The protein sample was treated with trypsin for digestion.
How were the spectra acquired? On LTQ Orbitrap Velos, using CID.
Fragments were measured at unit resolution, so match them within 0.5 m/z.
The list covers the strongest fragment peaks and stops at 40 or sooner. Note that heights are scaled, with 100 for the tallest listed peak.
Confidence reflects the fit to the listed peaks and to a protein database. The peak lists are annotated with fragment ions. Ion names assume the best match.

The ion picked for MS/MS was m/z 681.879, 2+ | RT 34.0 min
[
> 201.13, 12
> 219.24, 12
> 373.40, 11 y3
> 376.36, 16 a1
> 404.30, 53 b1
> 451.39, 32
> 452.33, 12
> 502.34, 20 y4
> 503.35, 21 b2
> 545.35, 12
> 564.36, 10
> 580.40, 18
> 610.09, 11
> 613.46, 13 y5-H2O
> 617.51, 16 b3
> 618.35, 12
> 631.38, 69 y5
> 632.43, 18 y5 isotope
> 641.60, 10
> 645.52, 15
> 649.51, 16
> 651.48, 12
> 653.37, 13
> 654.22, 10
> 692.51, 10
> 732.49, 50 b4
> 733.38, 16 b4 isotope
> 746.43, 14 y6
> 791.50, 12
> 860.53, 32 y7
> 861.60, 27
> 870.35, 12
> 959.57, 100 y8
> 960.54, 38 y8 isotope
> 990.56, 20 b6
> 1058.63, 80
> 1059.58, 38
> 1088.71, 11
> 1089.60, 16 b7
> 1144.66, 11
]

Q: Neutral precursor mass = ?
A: 1361.743 Da = 2 × (m/z − 1.00728).

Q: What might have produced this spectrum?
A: (+304.21)-VVNDEEVVR
Est. probability: 99%
Other candidates: none found

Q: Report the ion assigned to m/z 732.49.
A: The peak at m/z 732.49 is the ion b4, which here means the first 4 residues (VVND), charge 1+.

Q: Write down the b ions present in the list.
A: b1, b2, b3, b4, b6 and b7.

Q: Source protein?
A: UTP20 small subunit processome component (Utp20, F1LXT3, Rattus norvegicus), residues 1819 to 1827 (other genes whose proteins hold it: 1).